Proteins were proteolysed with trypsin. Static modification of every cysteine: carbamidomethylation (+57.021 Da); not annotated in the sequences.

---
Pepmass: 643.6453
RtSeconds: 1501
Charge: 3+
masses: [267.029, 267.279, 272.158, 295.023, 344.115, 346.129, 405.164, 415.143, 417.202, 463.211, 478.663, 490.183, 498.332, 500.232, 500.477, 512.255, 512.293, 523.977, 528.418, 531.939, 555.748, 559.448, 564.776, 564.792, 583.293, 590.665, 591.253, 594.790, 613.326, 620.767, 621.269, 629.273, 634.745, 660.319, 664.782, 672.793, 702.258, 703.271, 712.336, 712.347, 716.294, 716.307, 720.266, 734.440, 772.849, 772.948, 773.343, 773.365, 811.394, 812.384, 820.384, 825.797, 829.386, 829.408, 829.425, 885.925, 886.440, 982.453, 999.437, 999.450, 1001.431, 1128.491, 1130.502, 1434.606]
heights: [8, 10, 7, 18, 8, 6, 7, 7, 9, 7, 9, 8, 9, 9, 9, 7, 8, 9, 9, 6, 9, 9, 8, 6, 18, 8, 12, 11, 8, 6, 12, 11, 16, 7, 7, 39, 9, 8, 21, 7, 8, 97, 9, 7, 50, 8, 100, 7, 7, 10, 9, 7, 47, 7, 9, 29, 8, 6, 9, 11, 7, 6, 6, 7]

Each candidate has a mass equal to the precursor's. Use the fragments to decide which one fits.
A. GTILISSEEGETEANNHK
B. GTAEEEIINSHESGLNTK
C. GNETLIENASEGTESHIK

The answer is A. Tally of matched b and y ions: 14 for A, 1 for B and 1 for C.

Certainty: almost certain, 99%
Peaks accounted for: [(272.158, "b3"), (463.211, "y8-NH3++"), (498.332, "b5"), (500.232, "y9++"), (512.255, "y4"), (555.748, "y10-H2O++"), (583.293, "y5"), (620.767, "y11-NH3++"), (629.273, "y11++"), (672.793, "y12++"), (712.336, "y6"), (716.307, "y13++"), (772.849, "y14++"), (820.384, "y15-H2O++"), (829.386, "y15++"), (885.925, "y16++"), (999.450, "y9"), (1128.491, "y10")]